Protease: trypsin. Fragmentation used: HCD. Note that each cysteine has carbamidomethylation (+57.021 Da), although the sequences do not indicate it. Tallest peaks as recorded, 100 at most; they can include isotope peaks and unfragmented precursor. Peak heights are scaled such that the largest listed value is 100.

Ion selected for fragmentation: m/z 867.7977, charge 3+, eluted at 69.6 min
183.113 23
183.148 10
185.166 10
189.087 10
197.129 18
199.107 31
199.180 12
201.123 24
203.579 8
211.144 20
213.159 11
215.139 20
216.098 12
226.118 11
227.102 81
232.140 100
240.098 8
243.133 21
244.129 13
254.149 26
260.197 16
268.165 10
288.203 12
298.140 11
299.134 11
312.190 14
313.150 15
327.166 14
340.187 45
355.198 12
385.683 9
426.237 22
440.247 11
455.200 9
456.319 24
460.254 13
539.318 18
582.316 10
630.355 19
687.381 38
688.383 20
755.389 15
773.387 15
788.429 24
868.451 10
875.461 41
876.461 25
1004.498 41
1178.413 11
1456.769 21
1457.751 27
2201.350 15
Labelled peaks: 232.140 y2 +GR, 460.254 y4 +LD, 630.355 y6 +GL, 687.381 y7 +G, 788.429 y8 +T, 875.461 y9 +S, 1004.498 y10 +E, 1456.769 y14, 201.123 b2 +VT, 183.113 b2-H2O, 254.149 b3-H2O, 426.237 b5-H2O, 539.318 b6-H2O, 755.389 b8-H2O, 189.087 ST internal, 197.129 TL-H2O internal, 199.107 PE-CO internal, 215.139 TL internal, 216.098 TGG internal, 226.118 TAA-H2O internal, 227.102 PE internal, 243.133 EL internal, 244.129 TAA internal, 298.140 APE internal, 340.187 PEL internal, 582.316 PELLE internal, 688.383 y7 isotope, 876.461 y9 isotope
Interpretation: VTAATLSELSTAPELLESTGGLLDGR
Certainty: very likely
Next best: n/a
Modified residues: none
Formula: C111H189N29O42
Monoisotopic mass: 2600.3545 Da
Bonds covered: 9 of 25
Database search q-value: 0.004